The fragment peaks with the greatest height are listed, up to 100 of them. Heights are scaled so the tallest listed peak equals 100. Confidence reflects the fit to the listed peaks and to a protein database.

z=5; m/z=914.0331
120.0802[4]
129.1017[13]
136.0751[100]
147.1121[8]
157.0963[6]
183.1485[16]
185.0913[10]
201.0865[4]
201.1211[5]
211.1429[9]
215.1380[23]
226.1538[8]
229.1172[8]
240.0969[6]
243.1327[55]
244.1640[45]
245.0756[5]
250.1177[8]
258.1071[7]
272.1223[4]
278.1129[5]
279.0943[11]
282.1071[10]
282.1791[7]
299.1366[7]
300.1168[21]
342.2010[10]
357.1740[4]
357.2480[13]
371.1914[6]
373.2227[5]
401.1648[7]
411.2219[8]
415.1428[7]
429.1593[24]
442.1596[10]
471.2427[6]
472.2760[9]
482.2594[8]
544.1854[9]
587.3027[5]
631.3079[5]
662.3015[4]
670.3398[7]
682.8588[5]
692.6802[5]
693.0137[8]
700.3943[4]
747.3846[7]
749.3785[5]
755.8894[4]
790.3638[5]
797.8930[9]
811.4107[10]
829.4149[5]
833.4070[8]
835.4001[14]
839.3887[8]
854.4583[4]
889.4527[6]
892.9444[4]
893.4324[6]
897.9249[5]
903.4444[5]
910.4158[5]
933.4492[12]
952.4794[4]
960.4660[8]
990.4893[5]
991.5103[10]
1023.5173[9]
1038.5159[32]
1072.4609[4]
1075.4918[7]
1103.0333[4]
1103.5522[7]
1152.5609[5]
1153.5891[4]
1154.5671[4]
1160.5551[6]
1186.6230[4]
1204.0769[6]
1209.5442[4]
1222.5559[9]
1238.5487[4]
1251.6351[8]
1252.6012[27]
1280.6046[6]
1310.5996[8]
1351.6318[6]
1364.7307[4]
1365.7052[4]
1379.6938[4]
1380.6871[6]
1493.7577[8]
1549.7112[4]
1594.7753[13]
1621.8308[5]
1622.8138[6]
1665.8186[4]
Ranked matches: {"IEVEQALAHPYLEQYYDPSDEPIAEAPFKFDMELDDLPK": "confident"}
Elemental formula: C209H305N45O68S; Theoretical neutral mass: 4565.1512 Da; Explained intensity: 81%; Bonds covered: 31 of 38; Protein match: Mitogen-activated protein kinase 1 (Mapk1, P63085); Protein's organism: Mus musculus; Measured neutral mass: 4565.129 Da; Residues the ladder does not order: I1-E2, Q5-A6, L7-A8, P10-Y11, Y16-D17, P22-I23, F28-K29
Labelled peaks: 120.08: immonium F, 129.10: y(1)-H2O, 136.08: immonium Y, 147.11: y(1), 157.10: internal-PS-CO, 183.15: internal-PI-CO, 185.09: internal-PS, 201.09: internal-AE, 201.12: internal-EV-CO, 211.14: internal-PI, 215.14: a(2), 226.15: y(2)-H2O, 229.12: internal-EV, 240.10: internal-EQ-H2O, 243.13: b(2), 244.16: y(2), 245.08: internal-DE, 258.11: internal-EQ, 272.12: internal-AEA, 279.09: internal-YD, 282.11: internal-DPS-H2O, 282.18: internal-PIA, 300.12: internal-DPS, 342.20: b(3), 357.17: internal-VEQ, 357.25: y(3), 371.19: internal-LEQ, 373.22: internal-PFK, 411.22: internal-EPIA, 415.14: internal-DPSD, 429.16: internal-PSDE, 442.16: internal-YYD, 471.24: b(4), 472.28: y(4), 482.26: internal-PIAEA, 587.30: y(5), 631.31: internal-PYLEQ, 670.34: b(6), 682.86: b(12) 2+, 692.68: y(18) 3+, 693.01: y(18) 3+ isotope, 700.39: y(6), 747.38: b(13) 2+, 749.38: y(12) 2+, 797.89: y(13) 2+, 811.41: b(14) 2+, 829.41: y(7), 833.41: y(14) 2+, 835.40: y(22) 3+, 854.46: b(8), 892.94: b(15) 2+, 897.92: y(15) 2+, 933.45: y(16) 2+, 960.47: y(8), 991.51: b(9), 1038.52: y(18) 2+, 1075.49: y(9), 1103.03: y(19) 2+, 1160.56: y(20) 2+, 1204.08: y(21) 2+, 1222.56: y(10), 1251.64: b(11), 1252.60: y(22) 2+, 1364.73: b(12), 1493.76: b(13), 1594.78: y(13), 1621.83: b(14), 1665.82: y(14)

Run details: The origin of the sample is Mus musculus. Sample conditions: material: male germ cells; fraction: fraction 2. The proteins had been digested by trypsin. Acquisition details: instrument Q Exactive HF, fragmentation HCD.